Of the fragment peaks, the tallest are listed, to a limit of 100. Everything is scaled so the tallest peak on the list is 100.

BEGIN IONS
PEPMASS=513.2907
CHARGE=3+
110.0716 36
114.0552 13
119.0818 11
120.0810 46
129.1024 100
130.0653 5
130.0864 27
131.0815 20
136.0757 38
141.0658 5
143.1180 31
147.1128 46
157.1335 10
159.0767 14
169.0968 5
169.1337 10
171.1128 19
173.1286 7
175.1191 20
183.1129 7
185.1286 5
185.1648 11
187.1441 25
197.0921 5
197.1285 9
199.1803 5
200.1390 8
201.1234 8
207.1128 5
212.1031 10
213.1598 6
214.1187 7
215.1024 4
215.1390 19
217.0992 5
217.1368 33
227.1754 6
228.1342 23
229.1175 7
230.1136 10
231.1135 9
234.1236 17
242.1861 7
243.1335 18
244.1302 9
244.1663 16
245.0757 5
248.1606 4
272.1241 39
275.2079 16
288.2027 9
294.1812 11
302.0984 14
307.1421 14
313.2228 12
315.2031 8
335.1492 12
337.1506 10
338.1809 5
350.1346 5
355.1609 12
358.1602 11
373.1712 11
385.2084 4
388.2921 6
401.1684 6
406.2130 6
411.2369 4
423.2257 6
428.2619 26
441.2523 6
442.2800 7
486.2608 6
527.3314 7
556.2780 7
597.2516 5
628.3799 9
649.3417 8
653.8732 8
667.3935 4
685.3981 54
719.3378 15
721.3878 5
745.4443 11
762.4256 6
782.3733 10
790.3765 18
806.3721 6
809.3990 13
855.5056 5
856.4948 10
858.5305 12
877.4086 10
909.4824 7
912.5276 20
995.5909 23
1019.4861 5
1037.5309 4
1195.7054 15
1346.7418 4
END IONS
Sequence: (+42.01)-ATQSLHLDEIIKK, 99%
Calculated monoisotopic mass: 1536.8512 Da; Intensity explained: 25%; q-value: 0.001; Source protein: Beta-ureidopropionase (LOC118273984, A0A9R0DC17); Residues: 2-14; Species: Spodoptera frugiperda; Neutral mass: 1536.850 Da; Order taken from the database: S4-L5, D8-I10
Peak identities: 110.0716: Imm-H; 114.0552: b1+; 129.1024: y1-H2O+; 130.0864: y1-NH3+; 147.1128: y1+; 197.0921: b2-H2O+; 215.1024: b2+; 275.2079: y2+; 388.2921: y3+; 653.8732: y11-NH3++; 745.4443: y6+; 858.5305: y7+; 995.5909: y8+; 1019.4861: b9-H2O+; 1195.7054: y10+

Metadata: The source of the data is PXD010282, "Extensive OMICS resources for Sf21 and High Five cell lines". Organisms in this study: Spodoptera frugiperda and Trichoplusia ni. Experimental condition: strain: Sf21; material: cells; extract: tryptic peptides, high pH reversed-phase prefractionated; method: MaxQuant Andromeda peak list, HCD FTMS. The protein sample was treated with trypsin for digestion. Note that fragments of known charge are reported as if singly charged.